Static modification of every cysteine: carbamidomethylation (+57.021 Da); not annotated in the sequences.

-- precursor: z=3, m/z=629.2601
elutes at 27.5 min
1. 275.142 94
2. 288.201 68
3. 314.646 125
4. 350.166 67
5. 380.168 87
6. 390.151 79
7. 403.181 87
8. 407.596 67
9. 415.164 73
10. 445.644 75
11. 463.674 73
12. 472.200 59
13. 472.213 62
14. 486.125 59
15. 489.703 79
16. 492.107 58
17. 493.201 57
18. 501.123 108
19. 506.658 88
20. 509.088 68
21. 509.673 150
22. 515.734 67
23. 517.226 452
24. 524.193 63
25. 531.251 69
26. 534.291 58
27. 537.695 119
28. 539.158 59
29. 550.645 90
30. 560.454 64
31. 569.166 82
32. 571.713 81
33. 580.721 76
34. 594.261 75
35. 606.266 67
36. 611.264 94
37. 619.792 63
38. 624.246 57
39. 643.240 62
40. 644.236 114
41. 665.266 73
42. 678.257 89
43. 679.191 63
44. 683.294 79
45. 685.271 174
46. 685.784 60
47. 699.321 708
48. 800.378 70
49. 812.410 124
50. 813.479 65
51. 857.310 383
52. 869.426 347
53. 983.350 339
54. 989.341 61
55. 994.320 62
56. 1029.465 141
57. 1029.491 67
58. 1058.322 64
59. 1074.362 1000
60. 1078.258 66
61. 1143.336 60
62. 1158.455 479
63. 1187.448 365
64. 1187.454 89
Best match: HHNQPY[Phospho]CGIAPY[Phospho]IR
P(correct): 0.99
Mods: phosphorylation on Y6 and phosphorylation on Y12 | Formula: C77H114N24O26P2S | Calculated mass: 1884.7532 Da | Error: +2.8 ppm | Share of listed intensity explained: 51% | Bonds covered: 7 of 13 | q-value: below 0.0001 | Organism: Homo sapiens | Measured neutral mass: 1884.758 Da | Residues whose order the peaks leave open: H1-Q4, P5-Y6, P11-Y12, I13-R14
Marked peaks:
288.201	y2
314.646	y4++
350.166	y5++
380.168	int HNQ
501.123	int PY[Phospho]C
517.226	b4
537.695	b8++
611.264	y4-NH3
685.271	y10++
699.321	y5
812.410	y6
857.310	b6
869.426	y7
1029.465	y8
1074.362	b8
1187.448	b9

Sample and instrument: This one is from Homo sapiens. Experimental condition: strain: HEK293T; material: cell lysate; extract: TiO2 phosphopeptide enrichment. Proteins were cut into peptides with trypsin.